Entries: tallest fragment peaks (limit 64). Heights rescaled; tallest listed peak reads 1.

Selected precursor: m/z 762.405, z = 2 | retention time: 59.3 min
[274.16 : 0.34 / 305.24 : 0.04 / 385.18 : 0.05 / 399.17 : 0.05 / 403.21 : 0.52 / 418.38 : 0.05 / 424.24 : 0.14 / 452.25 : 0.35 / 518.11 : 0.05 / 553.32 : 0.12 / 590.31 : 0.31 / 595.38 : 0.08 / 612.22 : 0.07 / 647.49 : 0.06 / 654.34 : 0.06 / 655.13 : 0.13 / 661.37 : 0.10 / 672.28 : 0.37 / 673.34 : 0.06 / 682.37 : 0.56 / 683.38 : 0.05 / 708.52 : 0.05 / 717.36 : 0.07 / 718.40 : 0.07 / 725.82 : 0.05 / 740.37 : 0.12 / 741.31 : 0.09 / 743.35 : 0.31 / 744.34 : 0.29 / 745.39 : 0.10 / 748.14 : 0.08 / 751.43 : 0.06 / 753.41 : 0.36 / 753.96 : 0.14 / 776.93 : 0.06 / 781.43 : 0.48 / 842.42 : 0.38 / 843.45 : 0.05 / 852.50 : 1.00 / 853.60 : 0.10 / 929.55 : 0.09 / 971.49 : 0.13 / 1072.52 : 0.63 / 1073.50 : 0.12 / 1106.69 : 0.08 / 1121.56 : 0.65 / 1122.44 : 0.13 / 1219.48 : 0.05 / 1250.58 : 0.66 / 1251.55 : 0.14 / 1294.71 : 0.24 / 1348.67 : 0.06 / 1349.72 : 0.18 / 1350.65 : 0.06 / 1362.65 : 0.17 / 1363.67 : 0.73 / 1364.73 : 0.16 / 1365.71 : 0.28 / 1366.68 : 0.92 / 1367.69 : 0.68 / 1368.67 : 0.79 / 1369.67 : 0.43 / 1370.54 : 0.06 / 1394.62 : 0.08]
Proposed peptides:
1) [+304.2071]-FTEVAPGDEVR (prob. 99%)
PTMs: a TMTpro tag on the N-terminus | Molecular formula: C61[13C]7H107N15[15N]2O22 | Matched intensity: 54% | Protein match: Outer membrane protein romA (KY5_6870c, A0A291QJZ2) | Order not fixed by the main ion series: P6-G7
Identified fragments: 274.16 = y2, 385.18 = y3-H2O, 403.21 = y3, 424.24 = a1, 452.25 = b1, 518.11 = y4, 553.32 = b2, 672.28 = y6, 673.34 = y6 13C, 682.37 = b3, 683.38 = b3 13C, 743.35 = y7, 753.41 = prec-H2O^2+, 781.43 = b4, 842.42 = y8, 843.45 = y8 13C, 852.50 = b5, 853.60 = b5 13C, 971.49 = y9, 1072.52 = y10, 1073.50 = y10 13C, 1121.56 = b8, 1122.44 = b8 13C, 1250.58 = b9, 1251.55 = b9 13C, 1349.72 = b10, 1350.65 = b10 13C

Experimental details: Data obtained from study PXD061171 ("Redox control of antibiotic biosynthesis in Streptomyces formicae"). The sample was taken from Streptomyces formicae. The sample: material: whole-cell biomass; medium: SFM agar; time: 5 days growth. Enzyme: trypsin. The instrument was Orbitrap Eclipse, and the fragmentation method was CID. Low-resolution MS/MS; allow 0.5 m/z on fragment masses.